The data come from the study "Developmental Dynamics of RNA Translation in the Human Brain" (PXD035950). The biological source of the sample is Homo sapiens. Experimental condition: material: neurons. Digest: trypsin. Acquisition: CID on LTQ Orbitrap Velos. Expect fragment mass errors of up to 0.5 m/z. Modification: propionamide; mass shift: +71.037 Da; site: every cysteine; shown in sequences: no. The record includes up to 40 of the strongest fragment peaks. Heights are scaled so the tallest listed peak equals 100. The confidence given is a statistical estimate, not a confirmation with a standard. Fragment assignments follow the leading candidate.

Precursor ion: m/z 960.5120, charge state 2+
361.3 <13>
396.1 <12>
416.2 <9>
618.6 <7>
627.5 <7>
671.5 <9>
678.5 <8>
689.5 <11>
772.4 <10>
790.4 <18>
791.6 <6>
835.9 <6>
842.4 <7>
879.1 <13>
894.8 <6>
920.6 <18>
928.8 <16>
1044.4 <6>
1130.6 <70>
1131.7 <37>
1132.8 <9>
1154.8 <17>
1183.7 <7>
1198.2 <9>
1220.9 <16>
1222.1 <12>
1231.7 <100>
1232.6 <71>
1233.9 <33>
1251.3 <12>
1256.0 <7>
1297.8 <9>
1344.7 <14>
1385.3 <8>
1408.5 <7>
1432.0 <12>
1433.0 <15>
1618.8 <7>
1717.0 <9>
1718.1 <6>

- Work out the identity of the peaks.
  b_4	361.3
y_4	416.2
b_7-H2O	671.5
y_6	678.5
b_7	689.5
b_8-H2O	772.4
b_8	790.4
y_16-H2O++	894.8
y_8	920.6
y_10	1130.6
y_10 13C	1131.7
y_11	1231.7
y_11 13C	1232.6
y_12	1344.7
y_13	1432.0
b_16	1717.0
b_16 13C	1718.1

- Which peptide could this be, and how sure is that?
  GGVFQSITPIEIDM(+15.99)IVGK 0.99

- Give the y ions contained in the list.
  y4, y6, y8, y10, y11, y12 and y13.

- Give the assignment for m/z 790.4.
  That's b_8 at m/z 790.4, in other words the first 8 residues (GGVFQSIT), charge 1+.